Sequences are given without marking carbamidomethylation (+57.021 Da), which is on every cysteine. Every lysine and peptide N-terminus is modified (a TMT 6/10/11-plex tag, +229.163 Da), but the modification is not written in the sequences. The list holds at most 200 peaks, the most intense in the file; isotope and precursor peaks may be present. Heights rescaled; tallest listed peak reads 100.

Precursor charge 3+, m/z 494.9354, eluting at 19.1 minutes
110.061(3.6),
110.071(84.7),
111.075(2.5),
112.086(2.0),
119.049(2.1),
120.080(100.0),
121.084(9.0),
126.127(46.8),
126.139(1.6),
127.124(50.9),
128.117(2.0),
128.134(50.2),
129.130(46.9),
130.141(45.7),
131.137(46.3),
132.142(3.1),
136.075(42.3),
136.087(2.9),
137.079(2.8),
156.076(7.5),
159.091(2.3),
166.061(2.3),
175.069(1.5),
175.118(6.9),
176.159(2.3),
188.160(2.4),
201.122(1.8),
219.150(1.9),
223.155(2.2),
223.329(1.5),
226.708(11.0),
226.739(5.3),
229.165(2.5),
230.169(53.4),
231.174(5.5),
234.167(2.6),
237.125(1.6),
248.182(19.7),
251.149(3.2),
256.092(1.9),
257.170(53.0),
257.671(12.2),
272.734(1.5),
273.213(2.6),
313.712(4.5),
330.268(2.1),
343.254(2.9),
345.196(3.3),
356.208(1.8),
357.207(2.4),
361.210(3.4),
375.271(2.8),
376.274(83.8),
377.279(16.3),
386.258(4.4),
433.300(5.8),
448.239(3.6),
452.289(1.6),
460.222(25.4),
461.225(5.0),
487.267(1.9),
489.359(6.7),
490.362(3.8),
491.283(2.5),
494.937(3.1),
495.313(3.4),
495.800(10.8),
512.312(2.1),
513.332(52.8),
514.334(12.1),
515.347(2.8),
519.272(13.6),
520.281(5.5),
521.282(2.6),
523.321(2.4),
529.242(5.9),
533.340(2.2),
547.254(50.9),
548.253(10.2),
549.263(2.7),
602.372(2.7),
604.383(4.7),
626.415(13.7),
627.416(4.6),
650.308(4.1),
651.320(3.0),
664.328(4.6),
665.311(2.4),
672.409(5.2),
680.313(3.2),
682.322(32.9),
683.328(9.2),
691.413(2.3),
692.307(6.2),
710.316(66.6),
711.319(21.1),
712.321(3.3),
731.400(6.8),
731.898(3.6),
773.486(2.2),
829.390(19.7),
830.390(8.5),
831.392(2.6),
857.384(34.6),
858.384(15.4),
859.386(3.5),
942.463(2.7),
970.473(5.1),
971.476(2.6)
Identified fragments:
- y1 +K, 376.274
- y2 +H, 513.332
- y2(2+), 257.170
- y3 +L, 626.415
- y3(2+), 313.712
- y4 +F, 773.486
- b1 +D, 345.196
- b2 +D, 460.222
- b3 +S, 547.254
- b4 +Y, 710.316
- b5 +F, 857.384
- b6 +L, 970.473
- b3-H2O, 529.242
- b4-H2O, 692.307
- a4, 682.322
- a5, 829.390
- a6, 942.463
- prec(3+), 494.937
- internal-LH-CO, 223.155
- internal-LH, 251.149
- imm(H), 110.071
- imm(F), 120.080
- imm(Y), 136.075
- intact tag, 230.169
- reporter, 126.127
- reporter, 127.124
- reporter, 128.134
- reporter, 129.130
- reporter, 130.141
- reporter, 131.137
- imm(H) M+1, 111.075
- imm(F) M+1, 121.084
- reporter M+1, 132.142
- imm(Y) M+1, 137.079
- intact tag M+1, 231.174
- y2(2+) M+1, 257.671
- y1 M+1, 377.279
- b2 M+1, 461.225
- y2 M+1, 514.334
- b3 M+1, 548.253
- b3 M+2, 549.263
- y3 M+1, 627.416
- a4 M+1, 683.328
- b4 M+1, 711.319
- b4 M+2, 712.321
- a5 M+1, 830.390
- a5 M+2, 831.392
- b5 M+1, 858.384
- b5 M+2, 859.386
- b6 M+1, 971.476
First choice: DDSYFLHK - 0.99
Modifications: only the fixed ones; Calculated mass: 1481.7920 Da; Precursor error: -5.2 ppm; Share of listed intensity explained: 84%; Neutral mass: 1481.784 Da

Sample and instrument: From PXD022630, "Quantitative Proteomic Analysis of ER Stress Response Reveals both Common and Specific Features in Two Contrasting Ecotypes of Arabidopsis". The sample was taken from Arabidopsis thaliana. Sample conditions: material: whole seedlings. The peptides come from proteins digested with trypsin. The measurements used Q Exactive as the mass spectrometer and HCD for fragmentation.